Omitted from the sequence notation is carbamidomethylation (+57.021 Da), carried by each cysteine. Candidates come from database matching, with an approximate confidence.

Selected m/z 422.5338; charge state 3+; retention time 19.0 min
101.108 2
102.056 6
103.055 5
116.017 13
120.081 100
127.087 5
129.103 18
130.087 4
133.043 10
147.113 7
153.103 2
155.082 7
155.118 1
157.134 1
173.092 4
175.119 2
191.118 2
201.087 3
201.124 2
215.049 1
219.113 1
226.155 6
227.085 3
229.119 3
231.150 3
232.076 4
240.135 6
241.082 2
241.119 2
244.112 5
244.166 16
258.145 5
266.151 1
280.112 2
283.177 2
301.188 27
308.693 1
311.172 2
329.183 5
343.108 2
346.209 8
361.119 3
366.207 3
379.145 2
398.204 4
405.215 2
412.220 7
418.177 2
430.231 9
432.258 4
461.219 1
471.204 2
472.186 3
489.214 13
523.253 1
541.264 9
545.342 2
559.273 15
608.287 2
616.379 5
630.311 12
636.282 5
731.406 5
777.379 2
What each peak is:
147.113: y(1)
244.166: y(2)
301.188: y(3)
430.231: y(4)
559.273: y(5)
630.311: y(6)
777.379: y(7)
258.145: b(2)
329.183: b(3)
489.214: b(4)
636.282: b(5)
129.103: y(1)-H2O
130.087: y(1)-NH3
226.155: y(2)-H2O
283.177: y(3)-H2O
412.220: y(4)-H2O
541.264: y(5)-H2O
240.135: b(2)-H2O
241.119: b(2)-NH3
311.172: b(3)-H2O
471.204: b(4)-H2O
472.186: b(4)-NH3
101.108: a(1)
461.219: a(4)
608.287: a(5)
127.087: int. GP-CO
155.082: int. GP
173.092: int. EA-CO
191.118: int. FA-CO
201.087: int. EA
219.113: int. FA
232.076: int. AC
343.108: int. EAC-H2O
361.119: int. EAC
379.145: int. ACF
102.056: E immonium
120.081: F immonium
133.043: C(cam) immonium
Peptide call: KEACFAEEGPK, 0.99
Molecular formula: C54H84N14O19S
Theoretical neutral mass: 1264.5758 Da
Precursor mass error: +3.0 ppm
Explained intensity: 80%
Backbone bonds with an ion: 9 of 10
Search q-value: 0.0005
Measured neutral mass: 1264.580 Da
Cleavage: one end was not made by the enzyme
Order taken from the database: K1-E2

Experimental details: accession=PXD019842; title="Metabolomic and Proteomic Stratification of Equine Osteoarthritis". Species sampled: Equus caballus. Sample details: material: synovial fluid; extract: native (no depletion). Peptides were produced with trypsin as the protease. The measurements were made on Q Exactive.